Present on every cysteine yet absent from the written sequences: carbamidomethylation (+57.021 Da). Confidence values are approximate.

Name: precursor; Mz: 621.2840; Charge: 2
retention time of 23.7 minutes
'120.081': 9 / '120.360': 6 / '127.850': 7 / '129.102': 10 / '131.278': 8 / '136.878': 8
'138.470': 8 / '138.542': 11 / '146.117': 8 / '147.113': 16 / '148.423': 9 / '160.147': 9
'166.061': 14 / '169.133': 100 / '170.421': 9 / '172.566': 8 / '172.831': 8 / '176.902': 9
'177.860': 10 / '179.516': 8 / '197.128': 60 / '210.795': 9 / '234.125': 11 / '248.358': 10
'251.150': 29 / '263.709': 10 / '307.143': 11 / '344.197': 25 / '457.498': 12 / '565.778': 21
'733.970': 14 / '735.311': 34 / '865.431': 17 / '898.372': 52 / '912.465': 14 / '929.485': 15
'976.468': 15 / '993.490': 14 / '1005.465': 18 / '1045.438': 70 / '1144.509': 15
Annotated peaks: 120.081 -> F immonium, 129.102 -> y1-H2O+, 147.113 -> y1+, 169.133 -> a2+, 197.128 -> b2+, 307.143 -> y2+, 344.197 -> b3+, 735.311 -> y6+, 898.372 -> y7+, 1045.438 -> y8+, 1144.509 -> y9+
Proposed sequence: PVFYGNEQCK 0.99
PTMs: only the fixed ones
Molecular formula: C55H80N14O17S
Calculated monoisotopic mass: 1240.5547 Da
Intensity explained: 54%
From protein: Uncharacterized protein (Fjoh_2059, A5FI83)
Position in protein: 2111-2120
Protein's organism: Flavobacterium johnsoniae
Order not fixed by the main ion series: G5-Q8

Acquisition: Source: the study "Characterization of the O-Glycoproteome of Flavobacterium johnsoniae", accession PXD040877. Species sampled: Flavobacterium johnsoniae UW101. Recorded for this sample: strain: UW101; extract: SDS-PAGE gel bands, trypsin digest. The protease used was trypsin. The instrument used was Orbitrap Fusion Lumos.